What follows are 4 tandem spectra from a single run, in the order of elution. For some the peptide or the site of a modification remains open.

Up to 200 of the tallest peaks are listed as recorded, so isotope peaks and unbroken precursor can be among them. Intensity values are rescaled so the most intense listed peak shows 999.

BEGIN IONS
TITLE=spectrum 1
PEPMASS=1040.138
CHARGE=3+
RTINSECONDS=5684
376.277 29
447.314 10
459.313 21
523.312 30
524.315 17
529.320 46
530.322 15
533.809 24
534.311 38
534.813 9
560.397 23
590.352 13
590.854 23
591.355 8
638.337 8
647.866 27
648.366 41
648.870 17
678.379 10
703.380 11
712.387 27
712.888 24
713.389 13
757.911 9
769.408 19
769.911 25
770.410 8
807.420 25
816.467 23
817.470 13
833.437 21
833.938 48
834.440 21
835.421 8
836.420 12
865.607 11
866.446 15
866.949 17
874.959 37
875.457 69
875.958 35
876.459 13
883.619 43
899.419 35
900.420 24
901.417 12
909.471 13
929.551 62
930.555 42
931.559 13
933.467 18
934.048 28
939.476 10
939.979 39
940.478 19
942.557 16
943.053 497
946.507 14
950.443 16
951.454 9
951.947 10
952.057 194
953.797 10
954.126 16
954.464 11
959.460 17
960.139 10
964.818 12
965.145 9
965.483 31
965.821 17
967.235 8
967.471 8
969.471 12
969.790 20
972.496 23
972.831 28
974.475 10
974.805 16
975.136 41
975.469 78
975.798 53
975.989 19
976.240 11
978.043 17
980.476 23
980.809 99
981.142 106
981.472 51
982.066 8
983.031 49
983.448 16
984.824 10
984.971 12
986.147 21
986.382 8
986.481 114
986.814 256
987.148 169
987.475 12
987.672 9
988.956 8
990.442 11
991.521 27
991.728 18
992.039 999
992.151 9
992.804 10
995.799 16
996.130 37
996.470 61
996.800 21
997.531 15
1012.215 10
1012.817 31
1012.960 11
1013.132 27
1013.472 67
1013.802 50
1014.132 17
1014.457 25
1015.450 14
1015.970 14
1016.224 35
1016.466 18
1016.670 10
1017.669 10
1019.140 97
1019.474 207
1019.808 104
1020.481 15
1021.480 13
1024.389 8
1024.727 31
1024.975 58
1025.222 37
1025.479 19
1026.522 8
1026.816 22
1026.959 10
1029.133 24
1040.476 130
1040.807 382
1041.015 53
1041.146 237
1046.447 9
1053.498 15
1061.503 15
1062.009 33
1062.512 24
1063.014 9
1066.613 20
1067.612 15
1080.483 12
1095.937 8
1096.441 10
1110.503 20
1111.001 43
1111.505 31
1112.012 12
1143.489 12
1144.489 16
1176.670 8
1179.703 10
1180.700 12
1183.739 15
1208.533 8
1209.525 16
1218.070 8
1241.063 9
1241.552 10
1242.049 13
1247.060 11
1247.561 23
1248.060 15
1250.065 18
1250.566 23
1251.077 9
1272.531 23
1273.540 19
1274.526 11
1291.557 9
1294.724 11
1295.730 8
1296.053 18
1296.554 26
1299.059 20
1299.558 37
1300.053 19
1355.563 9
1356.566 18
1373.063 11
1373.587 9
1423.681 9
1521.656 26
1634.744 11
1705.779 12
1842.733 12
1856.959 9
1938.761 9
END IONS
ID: [+229.1629]-IADSSLLHIDENQT[+79.9663]EEDNM[+15.9949]DM[+15.9949]K[+229.1629], probability 90%
Mods: a TMT 6/10/11-plex tag on the N-terminus, phosphorylation on T14, oxidation on M19, oxidation on M21 and a TMT 6/10/11-plex tag on K22
Annotation: y1 = 376.277, y2-CH4SO = 459.313, y2 = 523.312, y2 M+1 = 524.315, b3 = 529.320, b3 M+1 = 530.322, b8++ = 533.809, b9++ = 590.352, y3 = 638.337, b10++ = 647.866, b10++ M+1 = 648.366, b10++ M+2 = 648.870, b5 = 703.380, b11++ = 712.387, b11++ M+1 = 712.888, b11++ M+2 = 713.389, b12++ = 769.408, b12++ M+1 = 769.911, b12++ M+2 = 770.410, b6 = 816.467, b6 M+1 = 817.470, b13++ = 833.437, y5-CH4SO = 835.421, b14-H3PO4++ = 874.959, b14-H3PO4++ M+1 = 875.457, b14-H3PO4++ M+2 = 875.958, b14-H3PO4++ M+3 = 876.459, y5 = 899.419, y5 M+1 = 900.420, y5 M+2 = 901.417, b7 = 929.551, b7 M+1 = 930.555, b7 M+2 = 931.559, b15-H3PO4++ = 939.476, y6-CH4SO = 950.443, y6-CH4SO M+1 = 951.454, y15-H3PO4++ = 1046.447, b8 = 1066.613, b8 M+1 = 1067.612, b17++ = 1110.503, b17++ M+1 = 1111.001, b17++ M+2 = 1111.505, b17++ M+3 = 1112.012, y7 = 1143.489, y7 M+1 = 1144.489, b9 = 1179.703, b9 M+1 = 1180.700, y8-CH4SO = 1208.533, y8 = 1272.531, y8 M+1 = 1273.540, b10 = 1294.724, b10 M+1 = 1295.730, y9-H3PO4 = 1355.563

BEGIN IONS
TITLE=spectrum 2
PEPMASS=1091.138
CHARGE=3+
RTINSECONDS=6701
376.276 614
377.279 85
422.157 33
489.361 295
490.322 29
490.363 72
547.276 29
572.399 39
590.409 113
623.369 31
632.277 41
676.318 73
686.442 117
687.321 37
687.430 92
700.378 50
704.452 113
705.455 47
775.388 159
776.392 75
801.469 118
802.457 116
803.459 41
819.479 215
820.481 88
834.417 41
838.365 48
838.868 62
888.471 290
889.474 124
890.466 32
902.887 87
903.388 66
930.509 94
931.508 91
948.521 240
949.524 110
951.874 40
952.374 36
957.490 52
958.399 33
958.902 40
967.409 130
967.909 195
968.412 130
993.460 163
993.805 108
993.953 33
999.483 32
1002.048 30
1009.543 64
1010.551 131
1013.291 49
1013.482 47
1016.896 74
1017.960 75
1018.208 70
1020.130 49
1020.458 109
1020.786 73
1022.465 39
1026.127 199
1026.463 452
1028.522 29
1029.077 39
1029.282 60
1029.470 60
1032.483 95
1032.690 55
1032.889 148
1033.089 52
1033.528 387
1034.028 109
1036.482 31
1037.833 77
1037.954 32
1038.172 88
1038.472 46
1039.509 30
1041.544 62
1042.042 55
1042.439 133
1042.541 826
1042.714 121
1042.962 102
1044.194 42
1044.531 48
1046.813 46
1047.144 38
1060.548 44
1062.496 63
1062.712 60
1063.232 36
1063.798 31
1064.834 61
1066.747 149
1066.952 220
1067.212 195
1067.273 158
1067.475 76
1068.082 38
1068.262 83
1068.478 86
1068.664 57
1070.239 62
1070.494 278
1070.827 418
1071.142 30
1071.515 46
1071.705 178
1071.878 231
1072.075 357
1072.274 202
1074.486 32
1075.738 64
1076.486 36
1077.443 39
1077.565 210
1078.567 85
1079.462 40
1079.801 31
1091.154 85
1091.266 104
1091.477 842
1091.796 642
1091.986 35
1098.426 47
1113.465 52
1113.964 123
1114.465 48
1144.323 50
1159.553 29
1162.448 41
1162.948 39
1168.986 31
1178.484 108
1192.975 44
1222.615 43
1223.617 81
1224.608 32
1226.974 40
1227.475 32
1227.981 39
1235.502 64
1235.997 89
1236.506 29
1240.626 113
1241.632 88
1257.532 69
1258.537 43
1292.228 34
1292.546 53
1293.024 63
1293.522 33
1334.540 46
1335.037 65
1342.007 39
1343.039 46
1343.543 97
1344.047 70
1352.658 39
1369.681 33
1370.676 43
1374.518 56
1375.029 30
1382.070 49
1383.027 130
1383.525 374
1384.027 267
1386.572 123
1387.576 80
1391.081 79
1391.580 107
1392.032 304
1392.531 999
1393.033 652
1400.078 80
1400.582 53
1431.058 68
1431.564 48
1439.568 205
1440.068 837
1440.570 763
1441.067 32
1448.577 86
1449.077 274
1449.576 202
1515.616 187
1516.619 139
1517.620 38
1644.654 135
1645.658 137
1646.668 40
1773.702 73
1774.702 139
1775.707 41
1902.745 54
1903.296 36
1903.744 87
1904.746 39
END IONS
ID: [+229.1629]-EGMEVLS[+79.9663]SDEEEEEEYEEDNTLK[+229.1629], probability 60% / [+229.1629]-EGMEVLSS[+79.9663]DEEEEEEYEEDNTLK[+229.1629], probability 35%
The site of the modification is ambiguous.
Annotation (first sequence): y1 = 376.276, y1 M+1 = 377.279, int EEY = 422.157, y2 = 489.361, y2 M+1 = 490.363, b3 = 547.276, y3-H2O = 572.399, y3 = 590.409, b4 = 676.318, y4-H2O = 686.442, y4-NH3 = 687.430, y4 = 704.452, y4 M+1 = 705.455, b5 = 775.388, b5 M+1 = 776.392, y5-H2O = 801.469, y5-NH3 = 802.457, y5-NH3 M+1 = 803.459, y5 = 819.479, y5 M+1 = 820.481, b6 = 888.471, b6 M+1 = 889.474, y6-H2O = 930.509, y6-H2O M+1 = 931.508, y6 = 948.521, y6 M+1 = 949.524, b7-H3PO4 = 957.490, y7-NH3 = 1060.548, y7 = 1077.565, y7 M+1 = 1078.567, b9-H3PO4 = 1159.553, y8-H2O = 1222.615, y8 = 1240.626, y8 M+1 = 1241.632, b9 = 1257.532, b9 M+1 = 1258.537, y9 = 1369.681, y9 M+1 = 1370.676, b10 = 1386.572, b10 M+1 = 1387.576, b11 = 1515.616, b11 M+1 = 1516.619, b11 M+2 = 1517.620, b12 = 1644.654, b12 M+1 = 1645.658, b12 M+2 = 1646.668, b13 = 1773.702, b13 M+1 = 1774.702, b13 M+2 = 1775.707, b14 = 1902.745, b14 M+1 = 1903.744, b14 M+2 = 1904.746

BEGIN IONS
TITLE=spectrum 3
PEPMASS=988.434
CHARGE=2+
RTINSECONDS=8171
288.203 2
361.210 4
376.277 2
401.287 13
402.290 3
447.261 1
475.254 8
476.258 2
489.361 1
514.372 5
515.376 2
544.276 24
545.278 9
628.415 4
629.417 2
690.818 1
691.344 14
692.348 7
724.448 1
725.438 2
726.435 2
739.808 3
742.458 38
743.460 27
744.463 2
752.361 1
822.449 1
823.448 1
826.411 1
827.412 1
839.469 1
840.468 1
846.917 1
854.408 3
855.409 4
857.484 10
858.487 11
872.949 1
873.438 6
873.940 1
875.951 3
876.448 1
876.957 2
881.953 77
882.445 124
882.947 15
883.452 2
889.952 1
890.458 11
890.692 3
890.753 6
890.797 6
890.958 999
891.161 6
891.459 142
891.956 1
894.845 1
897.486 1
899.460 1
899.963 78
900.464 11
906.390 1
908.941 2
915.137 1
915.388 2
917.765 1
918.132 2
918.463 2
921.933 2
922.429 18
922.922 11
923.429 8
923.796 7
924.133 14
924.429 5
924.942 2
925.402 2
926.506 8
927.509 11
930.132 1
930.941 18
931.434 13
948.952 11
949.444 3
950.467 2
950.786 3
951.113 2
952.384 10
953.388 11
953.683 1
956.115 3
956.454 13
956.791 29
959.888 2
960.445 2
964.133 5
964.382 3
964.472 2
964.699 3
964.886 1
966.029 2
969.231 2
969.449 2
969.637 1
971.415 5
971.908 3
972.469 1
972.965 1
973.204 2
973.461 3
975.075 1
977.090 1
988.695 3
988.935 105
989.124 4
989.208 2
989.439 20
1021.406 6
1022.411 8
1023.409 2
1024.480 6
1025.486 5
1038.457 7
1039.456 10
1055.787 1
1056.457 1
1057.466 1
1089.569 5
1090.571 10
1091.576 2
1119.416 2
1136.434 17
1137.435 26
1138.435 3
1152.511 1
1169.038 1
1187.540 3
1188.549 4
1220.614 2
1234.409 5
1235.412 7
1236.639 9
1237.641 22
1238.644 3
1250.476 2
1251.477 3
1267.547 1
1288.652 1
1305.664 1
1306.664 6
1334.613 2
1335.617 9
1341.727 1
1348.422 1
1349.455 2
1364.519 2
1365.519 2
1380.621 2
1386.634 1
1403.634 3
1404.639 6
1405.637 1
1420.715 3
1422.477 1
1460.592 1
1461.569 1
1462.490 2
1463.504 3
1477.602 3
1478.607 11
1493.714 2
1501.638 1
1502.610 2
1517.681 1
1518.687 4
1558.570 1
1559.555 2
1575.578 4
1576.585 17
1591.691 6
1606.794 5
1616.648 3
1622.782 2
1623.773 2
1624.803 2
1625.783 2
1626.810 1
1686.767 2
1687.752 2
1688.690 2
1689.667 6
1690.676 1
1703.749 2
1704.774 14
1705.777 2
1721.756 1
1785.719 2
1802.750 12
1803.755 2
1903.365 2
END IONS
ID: [+229.1629]-MNS[+79.9663]FYS[+79.9663]DNNIIIR, probability 85% / [+229.1629]-MNS[+79.9663]FY[+79.9663]SDNNIIIR, probability 5%
The site of the modification is ambiguous.
Mods: a TMT 6/10/11-plex tag on the N-terminus, phosphorylation on S3 and phosphorylation on S6
Annotation (first sequence): y2 = 288.203, b1 = 361.210, y3 = 401.287, y3 M+1 = 402.290, a2 = 447.261, b2 = 475.254, b2 M+1 = 476.258, y4 = 514.372, y4 M+1 = 515.376, b3-H3PO4 = 544.276, b3-H3PO4 M+1 = 545.278, y5 = 628.415, y5 M+1 = 629.417, b4-H3PO4 = 691.344, b4-H3PO4 M+1 = 692.348, y6-NH3 = 725.438, y6-NH3 M+1 = 726.435, y6 = 742.458, y6 M+1 = 743.460, y6 M+2 = 744.463, y7-H2O = 839.469, y7-NH3 = 840.468, b5-H3PO4 = 854.408, y7 = 857.484, y7 M+1 = 858.487, y8-H3PO4 = 926.506, b5 = 952.384, b5 M+1 = 953.388, b6-H3PO4 = 1021.406, b6-H3PO4 M+1 = 1022.411, b6-H3PO4 M+2 = 1023.409, y8 = 1024.480, y8 M+1 = 1025.486, y9-H3PO4 = 1089.569, b7-H3PO4 = 1136.434, y9 = 1187.540, y9 M+1 = 1188.549, b7 = 1234.409, b7 M+1 = 1235.412, y10-H3PO4 = 1236.639, b8-H3PO4 = 1250.476, y10 = 1334.613, b9-H3PO4 = 1364.519, b9-H3PO4 M+1 = 1365.519, y11-H3PO4 = 1403.634, b9 = 1462.490, b9 M+1 = 1463.504, b10-H3PO4 = 1477.602, y11 = 1501.638, y12-H3PO4 = 1517.681, b10-NH3 = 1558.570, b10 = 1575.578, b11 = 1688.690, b12-H3PO4 = 1703.749

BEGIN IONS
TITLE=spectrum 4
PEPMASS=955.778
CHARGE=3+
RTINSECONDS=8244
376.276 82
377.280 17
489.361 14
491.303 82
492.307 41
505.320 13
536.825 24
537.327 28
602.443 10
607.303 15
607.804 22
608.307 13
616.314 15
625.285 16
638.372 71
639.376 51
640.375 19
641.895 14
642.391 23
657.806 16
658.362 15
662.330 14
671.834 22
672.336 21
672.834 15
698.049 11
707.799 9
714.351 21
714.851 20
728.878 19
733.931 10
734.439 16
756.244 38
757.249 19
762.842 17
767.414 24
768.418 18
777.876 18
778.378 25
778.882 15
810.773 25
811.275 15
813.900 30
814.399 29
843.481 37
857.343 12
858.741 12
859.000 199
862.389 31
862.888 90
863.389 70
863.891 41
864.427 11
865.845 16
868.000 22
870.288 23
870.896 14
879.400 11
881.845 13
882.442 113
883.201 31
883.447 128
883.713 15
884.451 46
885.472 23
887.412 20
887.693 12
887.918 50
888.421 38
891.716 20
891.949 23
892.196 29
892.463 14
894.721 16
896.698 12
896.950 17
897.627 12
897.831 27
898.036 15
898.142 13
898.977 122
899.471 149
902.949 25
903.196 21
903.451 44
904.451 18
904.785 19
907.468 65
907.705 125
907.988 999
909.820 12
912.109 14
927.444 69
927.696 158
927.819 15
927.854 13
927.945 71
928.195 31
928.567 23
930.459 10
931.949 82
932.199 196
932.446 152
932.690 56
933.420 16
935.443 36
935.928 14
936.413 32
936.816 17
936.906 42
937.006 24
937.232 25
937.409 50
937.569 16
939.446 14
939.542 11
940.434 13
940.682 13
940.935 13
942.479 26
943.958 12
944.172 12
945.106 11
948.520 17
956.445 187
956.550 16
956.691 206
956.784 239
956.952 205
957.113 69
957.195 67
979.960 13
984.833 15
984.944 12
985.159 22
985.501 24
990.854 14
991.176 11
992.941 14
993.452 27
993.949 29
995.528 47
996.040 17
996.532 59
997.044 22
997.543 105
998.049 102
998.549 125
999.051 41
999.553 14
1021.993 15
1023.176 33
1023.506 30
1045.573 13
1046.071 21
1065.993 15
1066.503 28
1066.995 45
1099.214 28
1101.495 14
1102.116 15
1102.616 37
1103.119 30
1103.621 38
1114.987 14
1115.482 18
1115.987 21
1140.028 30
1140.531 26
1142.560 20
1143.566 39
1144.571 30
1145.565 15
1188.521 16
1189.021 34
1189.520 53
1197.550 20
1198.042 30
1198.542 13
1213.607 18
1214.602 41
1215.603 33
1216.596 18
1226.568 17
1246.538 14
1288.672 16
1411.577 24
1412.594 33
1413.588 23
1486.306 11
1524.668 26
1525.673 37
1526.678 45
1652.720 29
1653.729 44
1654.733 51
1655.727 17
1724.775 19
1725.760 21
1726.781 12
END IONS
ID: [+229.1629]-ELGENLS[+79.9663]DDELQAM[+15.9949]IDEFDK[+229.1629], probability 90%
Mods: a TMT 6/10/11-plex tag on the N-terminus, phosphorylation on S7, oxidation on M14 and a TMT 6/10/11-plex tag on K20
Annotation: y1 = 376.276, y1 M+1 = 377.280, y2 = 491.303, y2 M+1 = 492.307, y8++ = 607.303, y8++ M+1 = 607.804, y8++ M+2 = 608.307, y3 = 638.372, y3 M+1 = 639.376, y3 M+2 = 640.375, b4 = 658.362, y9-H2O++ = 662.330, y4 = 767.414, y4 M+1 = 768.418, y5-H2O = 864.427, y5 = 882.442, y5 M+1 = 883.447, y5 M+2 = 884.451, y6 = 995.528, y7 = 1142.560, y18-H2O++ = 1188.521, y18-H2O++ M+1 = 1189.021, y18-H2O++ M+2 = 1189.520, y8 = 1213.607, b10 = 1411.577, b11 = 1524.668, b11 M+1 = 1525.673, b11 M+2 = 1526.678, b12 = 1652.720, b12 M+1 = 1653.729, b12 M+2 = 1654.733, b12 M+3 = 1655.727

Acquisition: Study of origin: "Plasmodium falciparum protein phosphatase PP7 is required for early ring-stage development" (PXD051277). Organism: Plasmodium falciparum 3D7. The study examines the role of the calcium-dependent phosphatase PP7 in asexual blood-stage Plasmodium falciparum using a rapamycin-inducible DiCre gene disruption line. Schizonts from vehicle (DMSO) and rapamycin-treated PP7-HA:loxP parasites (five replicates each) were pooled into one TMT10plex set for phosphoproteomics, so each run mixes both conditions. Recorded for this sample: strain: 3D7 DiCre PP7-HA:loxP; material: schizonts (saponin-lysed parasite pellet); medium: RPMI 1640 with Albumax II in human erythrocytes; extract: SMOAC phosphopeptide enrichment, basic reversed-phase fractionation; tmt channels: vehicle (DMSO) vs rapamycin-induced PP7 disruption, 5 each; fraction: fraction 4. Digestion was done with trypsin. Instrument: Orbitrap Eclipse, CID.